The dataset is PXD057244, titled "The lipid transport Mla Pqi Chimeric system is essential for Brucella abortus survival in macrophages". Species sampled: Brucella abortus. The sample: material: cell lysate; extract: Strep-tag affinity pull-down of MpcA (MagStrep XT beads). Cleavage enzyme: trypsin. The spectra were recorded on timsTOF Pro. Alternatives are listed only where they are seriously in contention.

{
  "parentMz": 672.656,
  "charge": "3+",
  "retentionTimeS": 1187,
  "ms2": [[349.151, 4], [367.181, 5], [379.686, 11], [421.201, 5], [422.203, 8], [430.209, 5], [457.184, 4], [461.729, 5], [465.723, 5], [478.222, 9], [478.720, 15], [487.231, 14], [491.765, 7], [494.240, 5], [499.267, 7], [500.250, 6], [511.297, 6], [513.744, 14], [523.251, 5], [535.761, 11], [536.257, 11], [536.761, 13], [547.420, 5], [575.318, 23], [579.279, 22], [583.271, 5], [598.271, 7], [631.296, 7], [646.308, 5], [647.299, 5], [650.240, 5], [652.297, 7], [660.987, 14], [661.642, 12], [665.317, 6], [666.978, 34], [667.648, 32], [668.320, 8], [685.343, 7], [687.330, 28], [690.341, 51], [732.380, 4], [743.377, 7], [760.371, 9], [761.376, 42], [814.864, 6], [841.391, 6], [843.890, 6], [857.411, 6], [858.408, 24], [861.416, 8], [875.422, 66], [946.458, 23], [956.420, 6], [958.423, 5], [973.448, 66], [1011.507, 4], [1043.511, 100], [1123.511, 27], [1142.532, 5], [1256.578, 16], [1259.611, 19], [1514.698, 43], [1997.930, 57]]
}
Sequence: NREVMGATNPANADEGTIR (confident)
Mods: none
Formula: C80H134N28O31S
Calculated mass: 2014.9491 Da
Share of listed intensity explained: 62%
Interpreted peaks: {"379.686": "b7²⁺", "421.201": "b8-H2O²⁺", "430.209": "b8²⁺", "478.222": "b9-H2O²⁺", "478.720": "b9-NH3²⁺", "487.231": "b9²⁺", "499.267": "b4", "513.744": "y10-NH3²⁺", "535.761": "b10²⁺", "575.318": "y5", "579.279": "y11²⁺", "665.317": "y13²⁺", "666.978": "p-NH3³⁺", "687.330": "b6", "690.341": "y6", "743.377": "y7-H2O", "761.376": "y7", "841.391": "b8-H2O", "857.411": "y8-H2O", "858.408": "y8-NH3", "875.422": "y8", "946.458": "y9", "956.420": "b9-NH3", "973.448": "b9", "1043.511": "y10", "1123.511": "b11-H2O"}